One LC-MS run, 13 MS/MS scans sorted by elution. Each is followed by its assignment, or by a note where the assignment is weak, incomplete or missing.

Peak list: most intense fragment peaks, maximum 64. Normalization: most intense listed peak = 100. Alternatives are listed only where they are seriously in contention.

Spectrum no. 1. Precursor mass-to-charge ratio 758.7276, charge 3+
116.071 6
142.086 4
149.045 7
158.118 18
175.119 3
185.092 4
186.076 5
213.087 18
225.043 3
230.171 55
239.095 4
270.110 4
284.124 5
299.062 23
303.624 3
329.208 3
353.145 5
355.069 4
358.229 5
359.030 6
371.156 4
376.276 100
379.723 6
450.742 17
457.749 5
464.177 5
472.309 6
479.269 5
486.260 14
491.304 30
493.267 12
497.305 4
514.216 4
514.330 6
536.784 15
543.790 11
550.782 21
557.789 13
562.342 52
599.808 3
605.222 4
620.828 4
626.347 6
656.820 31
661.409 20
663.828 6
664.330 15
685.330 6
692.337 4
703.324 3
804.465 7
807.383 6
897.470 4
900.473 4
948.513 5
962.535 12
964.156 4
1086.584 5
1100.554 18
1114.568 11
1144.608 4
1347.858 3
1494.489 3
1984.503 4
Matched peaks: y1 +K[+229.1629] at 376.276, y2 +D at 491.304, y3 +A at 562.342, y4 +V at 661.409, y5 +E[+14.0157] at 804.465, y7 +GT at 962.535, b1 +[+229.1629]-Q at 358.229, b2 +R at 514.330, b5 +EEQ at 900.473, b5 2+ at 450.742, b6 2+ +A at 486.260, b7 +E at 1100.554, b7 2+ at 550.782, b9 2+ +PD at 656.820, b10 2+ +G at 685.330, b12 2+ +TE[+14.0157] at 807.383, b2-NH3 at 497.305, b3-NH3 at 626.347, int. PD-CO at 185.092, int. PD at 213.087, int. PDG at 270.110, int. PDGT at 371.156, int. PDGTE[+14.0157] at 514.216, cleaved tag at 230.171
Possible sequences:
* [+229.1629]-QREEQAEPDGTE[+14.0157]VADK[+229.1629] - 0.85
Explained intensity: 63% | Cleavages seen: 12 of 15 | Measured neutral mass: 2273.161 Da

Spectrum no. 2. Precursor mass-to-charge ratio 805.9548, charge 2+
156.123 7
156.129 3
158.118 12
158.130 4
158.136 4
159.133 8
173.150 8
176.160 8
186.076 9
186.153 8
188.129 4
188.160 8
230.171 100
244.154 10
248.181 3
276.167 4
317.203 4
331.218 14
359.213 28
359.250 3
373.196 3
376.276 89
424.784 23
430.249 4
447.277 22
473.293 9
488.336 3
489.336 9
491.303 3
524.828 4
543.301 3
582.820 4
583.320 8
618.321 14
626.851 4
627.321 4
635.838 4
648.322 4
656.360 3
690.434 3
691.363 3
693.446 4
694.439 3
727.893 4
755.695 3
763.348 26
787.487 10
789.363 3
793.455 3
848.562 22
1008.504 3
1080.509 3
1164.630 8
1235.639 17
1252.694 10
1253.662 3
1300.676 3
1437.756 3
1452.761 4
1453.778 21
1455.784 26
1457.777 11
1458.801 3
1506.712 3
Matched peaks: y1 +K[+229.1629] at 376.276, y2 +D at 491.303, y3 +K[+229.1629] at 848.562, y6 +AW[+31.9898]D at 1252.694, y6 2+ at 626.851, b1 +[+229.1629]-E at 359.213, b2 +A at 430.249, b3 +W[+31.9898] at 648.322, b4 +D at 763.348, b6 +K[+229.1629]D at 1235.639, b6 2+ at 618.321, y1-NH3 at 359.250, y2-H2O at 473.293, y5-NH3 at 1164.630, y5-NH3 2+ at 582.820, a1 at 331.218, int. W[+31.9898]DK[+229.1629] at 691.363, cleaved tag at 230.171
Possible sequences:
* [+229.1629]-EAW[+31.9898]DK[+229.1629]DK[+229.1629] - 0.90
Explained intensity: 54% | Cleavages seen: 6 of 6 | Measured neutral mass: 1609.895 Da

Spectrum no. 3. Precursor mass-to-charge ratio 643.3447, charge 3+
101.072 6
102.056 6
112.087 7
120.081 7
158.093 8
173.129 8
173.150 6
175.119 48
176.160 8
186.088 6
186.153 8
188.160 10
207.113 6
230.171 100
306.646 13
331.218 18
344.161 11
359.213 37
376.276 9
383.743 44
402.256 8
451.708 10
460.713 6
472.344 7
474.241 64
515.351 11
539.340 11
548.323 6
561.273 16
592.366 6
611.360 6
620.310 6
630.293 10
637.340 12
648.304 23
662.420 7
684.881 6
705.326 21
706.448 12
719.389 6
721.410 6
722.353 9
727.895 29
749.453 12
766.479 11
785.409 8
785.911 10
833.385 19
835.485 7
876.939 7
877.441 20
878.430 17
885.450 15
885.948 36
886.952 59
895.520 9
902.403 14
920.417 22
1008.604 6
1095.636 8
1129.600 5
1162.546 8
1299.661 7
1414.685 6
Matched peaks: y1 +R at 175.119, y4 +SFK[+229.1629] at 766.479, y4 2+ at 383.743, y5 +E at 895.520, y6 +L at 1008.604, y7 +S at 1095.636, y7 2+ at 548.323, y11 2+ at 727.895, y12 2+ +D at 785.409, b1 +[+229.1629]-Q[+0.9840] at 359.213, b2 +D at 474.241, b3 +S at 561.273, b4 +S at 648.304, b5 +G at 705.326, b6 +Q at 833.385, b7 +S at 920.417, b9 +LE at 1162.546, y1-NH3 at 158.093, y2-NH3 at 515.351, y3-NH3 at 662.420, y4-NH3 at 749.453, b4-H2O at 630.293, b7-H2O at 902.403, a1 at 331.218, a4 at 620.310, prec-H2O 3+ at 637.340, int. GQ at 186.088, int. SFK[+229.1629] at 592.366, int. ESFK[+229.1629] at 721.410, Imm-Q at 101.072, Imm-E at 102.056, Imm-R-NH3 at 112.087, Imm-F at 120.081, cleaved tag at 230.171, y12 2+ M+1 at 785.911
Possible sequences:
* [+229.1629]-Q[+0.9840]DSSGQSLESFK[+229.1629]R - 0.99
Explained intensity: 65% | Cleavages seen: 10 of 12 | Measured neutral mass: 1927.012 Da

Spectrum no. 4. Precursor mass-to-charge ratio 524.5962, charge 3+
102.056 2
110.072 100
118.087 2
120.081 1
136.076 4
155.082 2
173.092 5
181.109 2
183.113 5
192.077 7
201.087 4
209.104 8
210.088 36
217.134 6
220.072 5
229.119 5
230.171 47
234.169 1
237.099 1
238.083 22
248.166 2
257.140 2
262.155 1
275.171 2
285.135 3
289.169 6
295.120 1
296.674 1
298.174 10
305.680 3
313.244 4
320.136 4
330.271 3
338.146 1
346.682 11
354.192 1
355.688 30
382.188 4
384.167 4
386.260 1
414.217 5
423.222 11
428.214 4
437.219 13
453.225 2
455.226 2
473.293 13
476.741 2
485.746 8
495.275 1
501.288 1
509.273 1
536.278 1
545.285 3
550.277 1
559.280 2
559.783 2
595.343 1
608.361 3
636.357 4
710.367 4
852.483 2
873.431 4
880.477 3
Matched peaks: y1 +V at 118.087, y4 +HAE at 455.226, b2 +[+229.1629]-HK[+100.0160] at 595.343, b2 2+ at 298.174, b3 +D at 710.367, b3 2+ at 355.688, b4 +Y at 873.431, b4 2+ at 437.219, b5 2+ +P at 485.746, b6 2+ +F at 559.280, y2-H2O at 229.119, b2-H2O 2+ at 289.169, b3-H2O 2+ at 346.682, b4-H2O 2+ at 428.214, b5-H2O 2+ at 476.741, b6-H2O 2+ at 550.277, int. AE-CO at 173.092, int. HA-CO at 181.109, int. AE at 201.087, int. HA at 209.104, int. FH-CO at 257.140, int. FH at 285.135, int. HAE-H2O at 320.136, int. HAE at 338.146, int. PFH at 382.188, int. PFHA at 453.225, Imm-E at 102.056, Imm-H at 110.072, Imm-F at 120.081, Imm-Y at 136.076, cleaved tag at 230.171, b6 2+ M+1 at 559.783
Possible sequences:
* [+229.1629]-HK[+100.0160]DYPFHAEV - 0.85
Explained intensity: 65% | Cleavages seen: 6 of 9 | Measured neutral mass: 1570.767 Da

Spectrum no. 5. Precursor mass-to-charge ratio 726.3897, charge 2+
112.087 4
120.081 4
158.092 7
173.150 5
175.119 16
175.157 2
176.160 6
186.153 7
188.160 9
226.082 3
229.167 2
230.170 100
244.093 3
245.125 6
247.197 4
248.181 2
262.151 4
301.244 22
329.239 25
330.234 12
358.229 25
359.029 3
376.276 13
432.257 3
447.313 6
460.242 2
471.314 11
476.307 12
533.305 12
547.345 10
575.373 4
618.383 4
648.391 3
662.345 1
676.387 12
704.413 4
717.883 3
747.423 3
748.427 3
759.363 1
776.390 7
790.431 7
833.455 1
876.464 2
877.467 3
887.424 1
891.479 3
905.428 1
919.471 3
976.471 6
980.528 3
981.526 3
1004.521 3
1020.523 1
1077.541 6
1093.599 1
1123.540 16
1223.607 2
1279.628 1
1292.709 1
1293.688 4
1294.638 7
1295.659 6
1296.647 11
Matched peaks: y1 +R at 175.119, y2 +S at 262.151, y4 +GL at 432.257, y5 +T at 533.305, y6 +E at 662.345, y7 +N at 776.390, y8 +E at 905.428, y9 +A at 976.471, y10 +F at 1123.540, b1 +[+229.1629]-V at 329.239, b2 +F at 476.307, b3 +A at 547.345, b4 +E at 676.387, b5 +N at 790.431, b6 +E at 919.471, b7 +T at 1020.523, b8 +G at 1077.541, y1-NH3 at 158.092, y2-NH3 at 245.125, y7-NH3 at 759.363, y8-H2O at 887.424, a1 at 301.244, a4 at 648.391, a6 at 891.479, Imm-R-NH3 at 112.087, Imm-F at 120.081, cleaved tag at 230.170
Possible sequences:
* [+229.1629]-VFAENETGLSR - 0.99
Explained intensity: 61% | Cleavages seen: 10 of 10 | Measured neutral mass: 1450.765 Da

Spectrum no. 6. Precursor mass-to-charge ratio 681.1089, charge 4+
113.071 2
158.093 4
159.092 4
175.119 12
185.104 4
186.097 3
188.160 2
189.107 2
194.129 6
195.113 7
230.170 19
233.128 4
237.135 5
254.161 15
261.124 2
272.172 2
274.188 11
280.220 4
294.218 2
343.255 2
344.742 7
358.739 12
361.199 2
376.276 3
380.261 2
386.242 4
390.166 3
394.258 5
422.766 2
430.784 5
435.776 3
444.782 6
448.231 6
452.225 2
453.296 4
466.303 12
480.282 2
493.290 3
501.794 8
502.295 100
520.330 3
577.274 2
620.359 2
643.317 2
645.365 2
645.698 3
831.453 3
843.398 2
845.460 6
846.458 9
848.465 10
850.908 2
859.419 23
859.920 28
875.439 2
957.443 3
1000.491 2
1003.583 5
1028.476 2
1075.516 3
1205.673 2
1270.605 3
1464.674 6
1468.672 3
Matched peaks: y1 +R at 175.119, y2 +W at 361.199, y3 +S at 448.231, y4 +E at 577.274, y7 +NAI at 875.439, y9 +AE at 1075.516, y12 +PYE at 1464.674, y14 2+ +PR at 859.419, b1 2+ +[+229.1629]-K[+229.1629] at 294.218, b2 2+ +E at 358.739, b3 2+ +A at 394.258, b4 2+ +T at 444.782, b5 +D at 1003.583, b5 2+ at 502.295, y1-NH3 at 158.093, y14-NH3 2+ at 850.908, b4-H2O 2+ at 435.776, b5-H2O 2+ at 493.290, b7-NH3 2+ at 620.359, int. PY-CO at 233.128, int. PR at 254.161, int. PY at 261.124, int. PYE at 390.166, int. PRPYE at 643.317, Imm-W at 159.092, cleaved tag at 230.170, y14 2+ M+1 at 859.920
Possible sequences:
* [+229.1629]-K[+229.1629]EATDPRPYEAENAIESWR as its M+1 isotope - 0.99
Explained intensity: 64% | Cleavages seen: 12 of 18 | Measured neutral mass: 2720.406 Da (M+1 peak)

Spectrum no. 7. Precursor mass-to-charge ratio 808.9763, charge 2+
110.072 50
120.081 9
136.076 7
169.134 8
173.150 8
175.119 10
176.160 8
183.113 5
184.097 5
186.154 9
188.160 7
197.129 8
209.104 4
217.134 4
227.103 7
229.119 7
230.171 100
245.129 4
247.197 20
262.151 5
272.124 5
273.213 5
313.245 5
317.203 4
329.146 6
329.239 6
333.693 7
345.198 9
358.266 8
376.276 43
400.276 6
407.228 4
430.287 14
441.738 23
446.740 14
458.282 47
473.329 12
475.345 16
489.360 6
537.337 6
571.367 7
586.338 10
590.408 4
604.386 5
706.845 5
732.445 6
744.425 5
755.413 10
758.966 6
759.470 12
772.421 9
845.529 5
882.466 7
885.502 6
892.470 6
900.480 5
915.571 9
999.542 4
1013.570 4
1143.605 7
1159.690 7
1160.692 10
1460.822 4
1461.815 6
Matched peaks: y1 +K[+229.1629] at 376.276, y2 +V at 475.345, y3 +E at 604.386, y4 +Q at 732.445, y5 +L at 845.529, b1 +[+229.1629]-K[+100.0160] at 458.282, b2 +Q at 586.338, b3 +W at 772.421, b4 +L at 885.502, b5 +Q at 1013.570, y1-H2O at 358.266, a1 at 430.287, a3 at 744.425, cleaved tag at 230.171
Possible sequences:
* [+229.1629]-K[+100.0160]QWLQEVK[+229.1629] - 0.90
Explained intensity: 41% | Cleavages seen: 7 of 7 | Measured neutral mass: 1615.938 Da

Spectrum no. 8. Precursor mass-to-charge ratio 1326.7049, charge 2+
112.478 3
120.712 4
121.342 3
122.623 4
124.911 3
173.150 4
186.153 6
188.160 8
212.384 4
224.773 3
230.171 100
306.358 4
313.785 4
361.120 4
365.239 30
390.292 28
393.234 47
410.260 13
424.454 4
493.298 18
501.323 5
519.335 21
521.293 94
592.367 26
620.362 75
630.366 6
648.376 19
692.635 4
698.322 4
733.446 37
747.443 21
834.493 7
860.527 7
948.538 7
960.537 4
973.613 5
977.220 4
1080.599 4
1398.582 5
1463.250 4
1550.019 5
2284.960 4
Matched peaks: y2 +E[+14.0157]K[+229.1629] at 519.335, y3 +E at 648.376, y4 +V at 747.443, y5 +I at 860.527, y6 +L at 973.613, b1 +[+229.1629]-Y at 393.234, b2 +Q at 521.293, b3 +V at 620.362, b4 +I at 733.446, b5 +T at 834.493, b6 +N at 948.538, y2-H2O at 501.323, y3-H2O at 630.366, a1 at 365.239, a2 at 493.298, a3 at 592.367, int. C[+57.0215]EA at 361.120, cleaved tag at 230.171
Possible sequences:
* [+229.1629]-YQVITNGGQC[+57.0215]EAELIVEE[+14.0157]K[+229.1629] - 0.90
Explained intensity: 80% | Cleavages seen: 11 of 18 | Measured neutral mass: 2651.395 Da

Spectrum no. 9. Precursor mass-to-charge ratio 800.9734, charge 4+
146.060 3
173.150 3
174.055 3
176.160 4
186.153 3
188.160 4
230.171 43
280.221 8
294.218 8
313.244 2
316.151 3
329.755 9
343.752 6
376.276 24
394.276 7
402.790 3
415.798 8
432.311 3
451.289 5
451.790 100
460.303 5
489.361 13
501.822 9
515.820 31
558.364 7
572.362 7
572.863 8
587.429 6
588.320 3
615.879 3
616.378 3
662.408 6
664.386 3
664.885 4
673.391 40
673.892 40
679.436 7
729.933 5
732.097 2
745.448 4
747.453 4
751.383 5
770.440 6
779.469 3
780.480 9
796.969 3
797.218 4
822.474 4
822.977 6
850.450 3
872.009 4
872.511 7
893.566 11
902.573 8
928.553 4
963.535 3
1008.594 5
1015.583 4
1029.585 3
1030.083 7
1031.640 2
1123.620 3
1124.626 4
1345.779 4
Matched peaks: y1 +K[+229.1629] at 376.276, y2 +L at 489.361, y3 +W[+3.9949] at 679.436, y4 +T at 780.480, y5 +L at 893.566, y6 +D at 1008.594, y7 +D at 1123.620, y9 2+ +YK[+229.1629] at 822.474, y10 2+ +V at 872.009, y11 2+ +I at 928.553, y13 2+ +SD at 1029.585, b1 +[+229.1629]-K[+229.1629] at 587.429, b1 2+ at 294.218, b2 2+ +V at 343.752, b3 2+ +T at 394.276, b4 +D at 902.573, b4 2+ at 451.790, b5 2+ +Q at 515.820, b6 2+ +I at 572.362, b7 2+ +S at 615.879, b8 +D at 1345.779, b8 2+ at 673.391, b9 2+ +I at 729.933, b10 2+ +V at 779.469, y3-NH3 at 662.408, b8-H2O 2+ at 664.386, int. VTD at 316.151, int. K[+229.1629]DD at 588.320, int. YK[+229.1629]DD at 751.383, cleaved tag at 230.171, b6 2+ M+1 at 572.863, b7 2+ M+1 at 616.378, b8-H2O 2+ M+1 at 664.885, b8 2+ M+1 at 673.892, y9 2+ M+1 at 822.977, y10 2+ M+1 at 872.511, y13 2+ M+1 at 1030.083, y7 M+1 at 1124.626
Possible sequences:
* [+229.1629]-K[+229.1629]VTDQISDIVYK[+229.1629]DDLTW[+3.9949]LK[+229.1629] - 0.90
Explained intensity: 80% | Cleavages seen: 17 of 18 | Measured neutral mass: 3199.864 Da

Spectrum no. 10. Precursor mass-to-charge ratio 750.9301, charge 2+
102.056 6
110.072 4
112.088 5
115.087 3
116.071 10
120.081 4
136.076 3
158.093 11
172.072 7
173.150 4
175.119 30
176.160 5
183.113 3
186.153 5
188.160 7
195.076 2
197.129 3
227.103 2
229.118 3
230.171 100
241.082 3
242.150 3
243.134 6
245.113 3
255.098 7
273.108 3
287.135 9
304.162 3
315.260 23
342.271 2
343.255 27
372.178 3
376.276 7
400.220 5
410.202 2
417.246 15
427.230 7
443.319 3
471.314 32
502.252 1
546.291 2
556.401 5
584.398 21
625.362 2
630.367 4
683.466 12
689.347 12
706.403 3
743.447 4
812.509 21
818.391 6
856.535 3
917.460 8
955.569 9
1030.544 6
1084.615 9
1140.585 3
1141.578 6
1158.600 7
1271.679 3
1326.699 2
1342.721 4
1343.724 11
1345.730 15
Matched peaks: none
Possible sequences: unknown
Measured neutral mass: 1499.846 Da

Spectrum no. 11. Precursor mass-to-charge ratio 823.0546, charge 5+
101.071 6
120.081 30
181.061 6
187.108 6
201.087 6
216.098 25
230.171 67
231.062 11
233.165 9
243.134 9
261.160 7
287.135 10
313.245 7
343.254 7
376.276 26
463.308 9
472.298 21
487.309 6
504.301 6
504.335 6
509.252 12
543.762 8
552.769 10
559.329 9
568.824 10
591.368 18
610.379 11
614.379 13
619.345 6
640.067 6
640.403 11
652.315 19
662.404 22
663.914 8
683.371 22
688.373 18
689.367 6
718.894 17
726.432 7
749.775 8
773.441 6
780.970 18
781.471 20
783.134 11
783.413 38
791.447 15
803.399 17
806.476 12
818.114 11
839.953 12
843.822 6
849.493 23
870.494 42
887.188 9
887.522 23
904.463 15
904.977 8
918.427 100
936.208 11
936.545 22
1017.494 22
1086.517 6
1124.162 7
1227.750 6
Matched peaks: y1 +K[+229.1629] at 376.276, y2 +S at 463.308, y3 +F at 610.379, y4 +Y at 773.441, y5 +P at 870.494, y6 +K[+229.1629] at 1227.750, y6 2+ at 614.379, y7 2+ +V at 663.914, y9 2+ +PH at 780.970, y10 3+ +K[+229.1629] at 640.067, y13 2+ +AEE at 1124.162, y13 3+ at 749.775, y15 3+ +AV at 806.476, y16 3+ +E at 849.493, y17 3+ +L at 887.188, y18 3+ +F at 936.208, b1 +[+229.1629]-L at 343.254, b2 +E at 472.298, b3 +S at 559.329, b4 +E at 688.373, b5 +D at 803.399, b6 +D at 918.427, b7 +V at 1017.494, b8-H2O at 1086.517, int. VS at 187.108, int. EA at 201.087, int. SQ at 216.098, int. DD at 231.062, int. FL-CO at 233.165, int. LE at 243.134, int. FL at 261.160, int. SQA at 287.135, int. EK[+229.1629] at 487.309, Imm-Q at 101.071, Imm-F at 120.081, cleaved tag at 230.171, y10 3+ M+1 at 640.403, y9 2+ M+1 at 781.471, y17 3+ M+1 at 887.522, y18 3+ M+1 at 936.545
Possible sequences:
* [+229.1629]-LESEDDVSQAFLEAVAEEK[+229.1629]PHVK[+229.1629]PYFSK[+229.1629] as its M+2 isotope - 0.99
Explained intensity: 70% | Cleavages seen: 21 of 27 | Measured neutral mass: 4110.237 Da (M+2 peak)

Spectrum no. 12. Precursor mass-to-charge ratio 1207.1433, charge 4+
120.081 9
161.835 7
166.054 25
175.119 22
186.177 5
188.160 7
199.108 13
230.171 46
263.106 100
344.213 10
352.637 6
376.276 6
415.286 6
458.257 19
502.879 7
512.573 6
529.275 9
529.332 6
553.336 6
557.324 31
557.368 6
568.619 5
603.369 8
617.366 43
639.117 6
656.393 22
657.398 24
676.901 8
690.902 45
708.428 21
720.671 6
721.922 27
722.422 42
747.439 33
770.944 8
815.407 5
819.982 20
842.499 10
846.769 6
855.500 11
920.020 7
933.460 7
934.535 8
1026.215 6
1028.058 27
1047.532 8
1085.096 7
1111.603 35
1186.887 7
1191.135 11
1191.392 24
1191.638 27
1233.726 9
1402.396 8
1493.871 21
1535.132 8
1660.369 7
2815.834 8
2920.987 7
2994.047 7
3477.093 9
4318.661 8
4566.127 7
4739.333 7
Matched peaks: y1 +R at 175.119, y4 +PQE at 529.275, y20 2+ at 1111.603, b1 +[+229.1629]-N at 344.213, b2 +N at 458.257, b3 +V at 557.324, b4 +V at 656.393, b6 +SV at 842.499, b8 2+ +NK[+229.1629] at 657.398, b9 2+ +E at 721.922, b11 2+ +PV at 819.982, b12 2+ +A at 855.500, b13 2+ +E at 920.020, b15 2+ +TD at 1028.058, y9-NH3 at 1047.532, a3 at 529.332, cleaved tag at 230.171, b9 2+ M+1 at 722.422
Possible sequences:
* [+229.1629]-NNVVSVNK[+229.1629]EPVAETDIM[+15.9949]ATN[+0.9840]GVVYAINTVLQPPANRPQER as its M+2 isotope - 0.90
Explained intensity: 38% | Cleavages seen: 14 of 39 | Measured neutral mass: 4824.544 Da (M+2 peak)

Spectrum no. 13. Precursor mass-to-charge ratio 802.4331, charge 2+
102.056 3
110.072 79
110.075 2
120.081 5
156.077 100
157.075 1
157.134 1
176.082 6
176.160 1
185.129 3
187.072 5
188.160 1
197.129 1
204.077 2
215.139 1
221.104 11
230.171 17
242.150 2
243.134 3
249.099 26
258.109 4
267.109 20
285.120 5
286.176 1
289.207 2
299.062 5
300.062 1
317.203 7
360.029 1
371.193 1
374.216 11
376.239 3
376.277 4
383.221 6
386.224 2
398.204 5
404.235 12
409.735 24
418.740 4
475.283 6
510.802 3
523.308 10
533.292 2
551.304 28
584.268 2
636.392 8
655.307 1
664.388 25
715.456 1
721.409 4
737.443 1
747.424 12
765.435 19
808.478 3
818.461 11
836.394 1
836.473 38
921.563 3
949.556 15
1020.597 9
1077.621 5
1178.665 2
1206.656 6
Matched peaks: y1 +H at 156.077, y2 +E at 285.120, y3 +L at 398.204, y5 +GE at 584.268, y6 +A at 655.307, b1 +[+229.1629]-S at 317.203, b2 +S at 404.235, b3 +F at 551.304, b4 +I at 664.388, b5 +T at 765.435, b6 +A at 836.473, b7 +L at 949.556, b8 +A at 1020.597, b9 +G at 1077.621, b10 +E at 1206.656, y2-H2O at 267.109, b2-H2O at 386.224, b3-H2O at 533.292, b5-H2O at 747.424, b6-H2O at 818.461, a1 at 289.207, a2 at 376.239, a3 at 523.308, a4 at 636.392, a5 at 737.443, a6 at 808.478, a7 at 921.563, a10 at 1178.665, int. AL-CO at 157.134, int. AL at 185.129, int. GE at 187.072, int. IT-H2O at 197.129, int. IT at 215.139, int. LAG at 242.150, int. EL at 243.134, int. AGE at 258.109, int. ITA at 286.176, int. LAGE at 371.193, Imm-E at 102.056, Imm-H at 110.072, Imm-F at 120.081, cleaved tag at 230.171
Possible sequences:
* [+229.1629]-SSFITALAGELEH - 0.99
Explained intensity: 80% | Cleavages seen: 12 of 12 | Measured neutral mass: 1602.852 Da | Peptide ends: one end was not made by the enzyme

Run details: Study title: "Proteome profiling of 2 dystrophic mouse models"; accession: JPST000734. In terms of species, the sample is from Mus musculus. The sample: strain: C57BL/6 background; material: tibialis anterior muscle; health: mixed: healthy and Duchenne muscular dystrophy models; time: 80 weeks of age; multiplexed genotypes: wild type, mdx, mdx52 (3 mice each); fraction: IEF fraction 53. Protease used: trypsin. Data were collected with HCD fragmentation on Q Exactive.